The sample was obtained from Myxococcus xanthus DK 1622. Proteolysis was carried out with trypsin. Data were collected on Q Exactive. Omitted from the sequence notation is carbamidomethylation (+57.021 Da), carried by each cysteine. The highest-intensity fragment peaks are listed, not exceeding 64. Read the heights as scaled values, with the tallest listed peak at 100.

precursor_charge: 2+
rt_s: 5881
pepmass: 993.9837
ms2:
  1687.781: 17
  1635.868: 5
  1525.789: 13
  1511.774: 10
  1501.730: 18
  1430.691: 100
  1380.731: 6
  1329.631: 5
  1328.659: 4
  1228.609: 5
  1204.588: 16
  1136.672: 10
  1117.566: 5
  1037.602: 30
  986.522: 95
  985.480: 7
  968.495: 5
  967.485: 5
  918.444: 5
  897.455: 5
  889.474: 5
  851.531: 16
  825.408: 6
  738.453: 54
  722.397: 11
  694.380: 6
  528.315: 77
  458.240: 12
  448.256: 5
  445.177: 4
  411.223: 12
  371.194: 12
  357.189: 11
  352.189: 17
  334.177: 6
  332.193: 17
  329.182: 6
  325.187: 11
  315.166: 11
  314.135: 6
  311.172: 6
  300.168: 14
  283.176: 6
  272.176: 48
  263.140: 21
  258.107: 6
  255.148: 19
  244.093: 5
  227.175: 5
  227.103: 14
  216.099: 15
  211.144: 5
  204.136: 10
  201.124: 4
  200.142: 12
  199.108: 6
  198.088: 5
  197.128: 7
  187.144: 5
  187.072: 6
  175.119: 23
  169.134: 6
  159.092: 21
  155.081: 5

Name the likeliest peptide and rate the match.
{"WLGEAPESMPGPWFGGIR": "confident"}

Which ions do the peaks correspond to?
y1 +R: 175.12
y8: 889.47
y9 +P: 986.52
y10 +M: 1117.57
y11 +S: 1204.59
y13 +PE: 1430.69
y14 +A: 1501.73
y16 +GE: 1687.78
b2 +WL: 300.17
b3 +G: 357.19
a2: 272.18
precursor-NH3++: 985.48
int PG: 155.08
int GE: 187.07
int PE-CO: 199.11
int PE: 227.10
int GEA: 258.11
int PES: 314.14
int LGEA: 371.19
int PESM: 445.18
immonium W: 159.09

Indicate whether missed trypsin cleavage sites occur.
Zero missed sites.